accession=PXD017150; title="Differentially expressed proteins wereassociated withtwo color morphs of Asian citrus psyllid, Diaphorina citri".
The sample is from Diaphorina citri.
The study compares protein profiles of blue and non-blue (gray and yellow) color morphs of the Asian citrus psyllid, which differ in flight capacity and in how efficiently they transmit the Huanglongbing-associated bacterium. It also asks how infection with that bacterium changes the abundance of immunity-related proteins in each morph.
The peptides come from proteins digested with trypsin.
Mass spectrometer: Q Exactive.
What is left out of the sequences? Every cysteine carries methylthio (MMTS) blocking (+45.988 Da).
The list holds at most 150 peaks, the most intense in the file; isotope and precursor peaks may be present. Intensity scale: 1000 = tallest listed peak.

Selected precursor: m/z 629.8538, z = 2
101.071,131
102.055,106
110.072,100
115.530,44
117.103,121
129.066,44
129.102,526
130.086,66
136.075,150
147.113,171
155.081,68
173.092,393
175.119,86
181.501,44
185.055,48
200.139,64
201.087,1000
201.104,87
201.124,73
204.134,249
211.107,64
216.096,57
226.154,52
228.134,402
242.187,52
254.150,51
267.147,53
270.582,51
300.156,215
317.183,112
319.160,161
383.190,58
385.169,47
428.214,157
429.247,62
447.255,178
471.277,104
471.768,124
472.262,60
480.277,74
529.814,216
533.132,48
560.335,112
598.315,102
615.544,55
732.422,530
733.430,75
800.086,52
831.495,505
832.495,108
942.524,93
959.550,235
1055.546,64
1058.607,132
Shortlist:
1. AEVQVTALKDGK [firm]
Mods: none
Monoisotopic mass: 1257.6929 Da
Error: +0.1 ppm
Explained intensity: 79%
Bonds covered: 9 of 11
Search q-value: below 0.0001
Protein's organism: Diaphorina citri
Observed mass: 1257.693 Da
Order taken from the database: A1-E2, T6-A7
Peak assignments:
101.071	imm(Q)
102.055	imm(E)
129.102	y1-H2O
130.086	y1-NH3
147.113	y1
173.092	a2
200.139	internal-VQ-CO
201.087	b2
201.124	internal-VT
204.134	y2
228.134	internal-VQ
242.187	internal-LK
300.156	b3
319.160	y3
428.214	b4
429.247	y4-H2O
447.255	y4
471.277	y9-H2O^2+
471.768	y9-NH3^2+
480.277	y9^2+
529.814	y10^2+
560.335	y5
732.422	y7
733.430	y7 M+1
831.495	y8
832.495	y8 M+1
942.524	y9-NH3
959.550	y9
1058.607	y10